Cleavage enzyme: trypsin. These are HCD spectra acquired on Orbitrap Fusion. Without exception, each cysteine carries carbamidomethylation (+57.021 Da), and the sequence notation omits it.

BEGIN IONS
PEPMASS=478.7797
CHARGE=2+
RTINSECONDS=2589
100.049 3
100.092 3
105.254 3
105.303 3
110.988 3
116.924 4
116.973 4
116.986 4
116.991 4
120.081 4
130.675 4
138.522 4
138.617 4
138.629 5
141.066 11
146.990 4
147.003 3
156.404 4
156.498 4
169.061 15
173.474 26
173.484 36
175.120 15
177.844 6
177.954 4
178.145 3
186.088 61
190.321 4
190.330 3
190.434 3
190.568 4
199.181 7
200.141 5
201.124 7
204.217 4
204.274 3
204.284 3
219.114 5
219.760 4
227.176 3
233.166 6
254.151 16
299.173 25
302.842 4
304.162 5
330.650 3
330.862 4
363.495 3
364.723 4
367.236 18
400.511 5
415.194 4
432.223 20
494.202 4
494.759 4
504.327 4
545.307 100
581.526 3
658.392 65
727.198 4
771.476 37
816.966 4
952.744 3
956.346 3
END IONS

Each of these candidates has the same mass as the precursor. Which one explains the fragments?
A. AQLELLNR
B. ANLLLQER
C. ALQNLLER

Answer B: ANLLLQER. b and y ion matches: 1 for A, 8 for B and 2 for C.

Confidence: 99%
Annotation: 545.307 -> y4, 658.392 -> y5, 186.088 -> b2, 771.476 -> y6, 299.173 -> b3, 432.223 -> y3, 169.061 -> b2-NH3, 175.120 -> y1, 199.181 -> int. LL-CO, 304.162 -> y2, 415.194 -> y3-NH3, 227.176 -> int. LL